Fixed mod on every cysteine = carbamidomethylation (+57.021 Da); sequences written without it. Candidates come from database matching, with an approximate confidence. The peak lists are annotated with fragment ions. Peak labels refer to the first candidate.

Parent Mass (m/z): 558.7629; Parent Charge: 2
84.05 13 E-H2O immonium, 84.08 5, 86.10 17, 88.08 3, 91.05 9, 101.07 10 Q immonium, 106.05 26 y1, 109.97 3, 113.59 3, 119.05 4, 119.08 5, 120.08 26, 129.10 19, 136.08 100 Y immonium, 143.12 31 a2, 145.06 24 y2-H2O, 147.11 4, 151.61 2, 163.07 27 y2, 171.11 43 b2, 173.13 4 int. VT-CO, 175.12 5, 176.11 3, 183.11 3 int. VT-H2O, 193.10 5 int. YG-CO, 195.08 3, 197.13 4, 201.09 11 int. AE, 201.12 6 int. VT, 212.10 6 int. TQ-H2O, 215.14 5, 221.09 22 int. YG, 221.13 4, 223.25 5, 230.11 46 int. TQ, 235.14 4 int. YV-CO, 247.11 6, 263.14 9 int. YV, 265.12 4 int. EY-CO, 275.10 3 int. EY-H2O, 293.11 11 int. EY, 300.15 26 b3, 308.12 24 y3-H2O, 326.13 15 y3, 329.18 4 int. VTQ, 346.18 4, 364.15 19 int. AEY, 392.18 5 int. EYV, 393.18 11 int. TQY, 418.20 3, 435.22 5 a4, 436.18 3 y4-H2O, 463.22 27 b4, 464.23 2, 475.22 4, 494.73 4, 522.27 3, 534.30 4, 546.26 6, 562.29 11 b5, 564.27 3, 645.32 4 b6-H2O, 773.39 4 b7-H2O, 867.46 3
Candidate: VAEYVTQYGS
Match confidence: 99%
Modified residues: none
Formula: C50H73N11O18
Calculated mass: 1115.5135 Da
Precursor error: -2.0 ppm
Intensity explained: 77%
Bonds covered: 7 of 9
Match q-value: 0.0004

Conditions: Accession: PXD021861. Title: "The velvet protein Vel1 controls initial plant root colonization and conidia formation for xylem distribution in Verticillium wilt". Taxonomy: Verticillium dahliae JR2. Sample conditions: strain: JR2; material: mycelium; medium: potato dextrose medium; time: 72 h growth; extract: GFP-Trap affinity pull-down. Digestion enzyme: trypsin. Acquired on Q Exactive HF. The software merged each recognised isotope cluster into one peak at charge 1.